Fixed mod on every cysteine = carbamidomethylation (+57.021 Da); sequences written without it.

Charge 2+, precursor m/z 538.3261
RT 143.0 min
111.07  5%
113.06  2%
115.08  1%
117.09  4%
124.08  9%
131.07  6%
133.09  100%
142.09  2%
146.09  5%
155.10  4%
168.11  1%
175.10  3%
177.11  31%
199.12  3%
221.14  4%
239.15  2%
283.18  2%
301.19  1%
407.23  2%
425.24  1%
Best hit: TASKLILSSR (prob. 0.45)
Identified fragments: nothing assigned

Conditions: Sample from Homo sapiens. Conditions of this sample: material: retinal pigment epithelium, organelle-enriched fraction; clinical group: early AMD (Minnesota Grading System stage 2). Protease for the digest: trypsin. Analysis was carried out on Orbitrap Fusion Lumos.